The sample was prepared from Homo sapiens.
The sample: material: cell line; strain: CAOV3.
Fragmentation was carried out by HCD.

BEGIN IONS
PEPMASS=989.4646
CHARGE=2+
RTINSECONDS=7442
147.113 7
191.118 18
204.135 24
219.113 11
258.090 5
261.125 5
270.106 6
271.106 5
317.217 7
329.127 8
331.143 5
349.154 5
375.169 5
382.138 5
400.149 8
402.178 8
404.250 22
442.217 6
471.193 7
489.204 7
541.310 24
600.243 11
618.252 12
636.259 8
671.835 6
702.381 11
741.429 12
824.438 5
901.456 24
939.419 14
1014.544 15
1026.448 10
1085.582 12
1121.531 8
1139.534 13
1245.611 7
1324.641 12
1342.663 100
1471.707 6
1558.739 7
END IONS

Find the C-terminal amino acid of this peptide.
K, lysine.

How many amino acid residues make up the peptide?
Peptide length = 19 residues.

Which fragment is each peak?
1342.66 y12, 901.46 y8, 204.14 y2, 541.31 y5, 404.25 y4, 191.12 a2, 1014.54 y9, 741.43 y7, 618.25 b7-18, 1324.64 y12-18, 1085.58 y10, 219.11 b2, 636.26 b7, 329.13 internal PC[+57.0215]A, 402.18 b5-18, 147.11 y1, 1558.74 y14, 317.22 y3, 1245.61 y11, 1471.71 y13, 671.84 y12^2+, 258.09 internal PC[+57.0215], 349.15 internal FGGS

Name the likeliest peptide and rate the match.
AFGGSSEPC[+57.0215]ALC[+57.0215]SLHSIGK
ID confidence: 0.99

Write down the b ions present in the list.
b2 and b7.

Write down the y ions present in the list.
y1, y2, y3, y4, y5, y7, y8, y9, y10, y11, y12, y13 and y14.